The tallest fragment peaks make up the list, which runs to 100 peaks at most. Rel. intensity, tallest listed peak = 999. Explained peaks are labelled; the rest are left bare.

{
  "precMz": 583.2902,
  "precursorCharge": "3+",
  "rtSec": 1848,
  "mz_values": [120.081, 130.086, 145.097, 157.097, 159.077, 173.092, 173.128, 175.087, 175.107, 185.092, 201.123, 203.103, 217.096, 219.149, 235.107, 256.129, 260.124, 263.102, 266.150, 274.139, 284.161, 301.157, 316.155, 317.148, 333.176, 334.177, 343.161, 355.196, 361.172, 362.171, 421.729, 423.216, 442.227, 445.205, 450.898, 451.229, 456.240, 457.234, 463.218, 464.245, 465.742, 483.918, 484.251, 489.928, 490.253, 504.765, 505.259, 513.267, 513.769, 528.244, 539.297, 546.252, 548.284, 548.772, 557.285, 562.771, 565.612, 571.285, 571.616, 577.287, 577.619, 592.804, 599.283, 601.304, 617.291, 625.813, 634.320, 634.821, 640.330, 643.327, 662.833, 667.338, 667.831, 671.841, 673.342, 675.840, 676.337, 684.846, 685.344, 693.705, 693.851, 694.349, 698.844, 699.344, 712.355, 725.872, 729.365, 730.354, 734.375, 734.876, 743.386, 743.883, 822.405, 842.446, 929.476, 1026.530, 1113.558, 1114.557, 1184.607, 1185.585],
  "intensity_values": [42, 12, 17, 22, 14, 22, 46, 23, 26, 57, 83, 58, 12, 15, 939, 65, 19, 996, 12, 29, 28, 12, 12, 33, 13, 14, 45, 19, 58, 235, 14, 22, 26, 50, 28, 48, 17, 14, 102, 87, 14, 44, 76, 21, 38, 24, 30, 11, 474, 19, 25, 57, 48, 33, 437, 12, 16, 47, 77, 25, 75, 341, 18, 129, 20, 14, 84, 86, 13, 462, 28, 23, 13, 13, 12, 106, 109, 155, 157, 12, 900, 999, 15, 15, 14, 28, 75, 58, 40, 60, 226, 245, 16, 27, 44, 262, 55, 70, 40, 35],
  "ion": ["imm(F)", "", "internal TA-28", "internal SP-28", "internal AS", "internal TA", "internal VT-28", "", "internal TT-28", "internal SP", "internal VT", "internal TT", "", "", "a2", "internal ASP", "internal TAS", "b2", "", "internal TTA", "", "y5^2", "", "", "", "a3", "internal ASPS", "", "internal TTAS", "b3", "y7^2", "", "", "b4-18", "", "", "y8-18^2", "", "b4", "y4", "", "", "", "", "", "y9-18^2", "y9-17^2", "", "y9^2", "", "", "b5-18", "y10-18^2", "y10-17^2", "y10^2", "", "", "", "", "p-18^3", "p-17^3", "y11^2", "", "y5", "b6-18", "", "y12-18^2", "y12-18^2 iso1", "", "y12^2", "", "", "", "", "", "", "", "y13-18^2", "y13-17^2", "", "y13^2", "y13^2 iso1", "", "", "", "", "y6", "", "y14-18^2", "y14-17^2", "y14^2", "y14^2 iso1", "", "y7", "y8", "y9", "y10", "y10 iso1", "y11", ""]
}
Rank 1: DFVTTASPSLQHTTSR
Chance of being right: 99%
Also possible: n/a
Modifications: none | Formula: C74H118N22O27 | Calculated monoisotopic mass: 1746.8537 Da | Bond coverage: 11 of 15 | Order not fixed by the main ion series: D1-F2, T13-R16

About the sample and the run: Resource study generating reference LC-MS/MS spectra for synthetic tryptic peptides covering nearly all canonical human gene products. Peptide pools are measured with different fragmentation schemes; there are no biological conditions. Sample conditions: run type: standard. Fragmentation = HCD. Origin: chemical peptide synthesis.